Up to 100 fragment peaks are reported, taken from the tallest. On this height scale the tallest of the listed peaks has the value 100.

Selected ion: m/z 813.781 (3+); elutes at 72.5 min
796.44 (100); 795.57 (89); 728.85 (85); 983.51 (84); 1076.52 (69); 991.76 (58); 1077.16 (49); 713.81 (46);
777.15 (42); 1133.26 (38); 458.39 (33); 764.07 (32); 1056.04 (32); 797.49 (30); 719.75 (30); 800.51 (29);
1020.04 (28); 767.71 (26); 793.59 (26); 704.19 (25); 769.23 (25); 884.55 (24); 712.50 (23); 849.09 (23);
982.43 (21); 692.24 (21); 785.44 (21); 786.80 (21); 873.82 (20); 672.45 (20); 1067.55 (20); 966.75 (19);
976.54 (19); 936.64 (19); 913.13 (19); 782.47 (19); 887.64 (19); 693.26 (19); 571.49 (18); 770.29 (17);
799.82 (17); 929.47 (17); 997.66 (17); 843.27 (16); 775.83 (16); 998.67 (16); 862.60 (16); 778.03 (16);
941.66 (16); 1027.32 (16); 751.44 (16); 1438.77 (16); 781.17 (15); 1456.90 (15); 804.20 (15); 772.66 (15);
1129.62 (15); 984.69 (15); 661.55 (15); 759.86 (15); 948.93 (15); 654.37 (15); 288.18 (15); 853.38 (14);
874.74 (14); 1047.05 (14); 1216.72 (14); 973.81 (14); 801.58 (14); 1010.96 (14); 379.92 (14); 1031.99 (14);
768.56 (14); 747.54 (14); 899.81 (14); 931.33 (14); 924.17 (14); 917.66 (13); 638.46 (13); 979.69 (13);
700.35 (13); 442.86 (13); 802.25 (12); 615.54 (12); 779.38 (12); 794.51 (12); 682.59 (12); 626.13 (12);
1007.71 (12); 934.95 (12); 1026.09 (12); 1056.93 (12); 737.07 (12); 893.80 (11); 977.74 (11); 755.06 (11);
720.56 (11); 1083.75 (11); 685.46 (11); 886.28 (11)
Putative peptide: RPVESLMAVPLETESQTLGILR
How sure: 0.99
PTMs: none; Matched intensity: 40%; Cleavages seen: 12 of 21; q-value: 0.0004; Observed mass: 2438.321 Da
Fragment annotation:
b7-NH3	796.44
b7-H2O	795.57
y13(2+)	728.85
b9	983.51
b20(2+)	1076.52
b18(2+)	991.76
b14(2+)	777.15
b21(2+)	1133.26
y4	458.39
b7-NH3 iso1	797.49
y7	800.51
b19(2+)	1020.04
b8 or b16(2+)	884.55
b13(2+)	712.50
y6	672.45
y8	887.64
y5	571.49
y13	1456.90
b9 iso1	984.69
y2	288.18
y7 iso1	801.58
y18(2+)	979.69
b8(2+)	442.86
b17(2+)	934.95

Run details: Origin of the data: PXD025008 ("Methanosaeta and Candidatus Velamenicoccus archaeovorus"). Conditions of this sample: run type: fraction series; organism: Methanosaeta and Candidatus Velamenicoccus archaeovorus (enrichment culture); material: cells; medium: methanogenic medium with limonene as carbon source; extract: 10 000 S pellet (10kS cells); fraction: gel slice 01. Peptides were generated by digestion with trypsin. The mass spectrometer used was LTQ Orbitrap Velos, with CID as the fragmentation method. Fragment masses are of low resolution, good to about 0.5 m/z.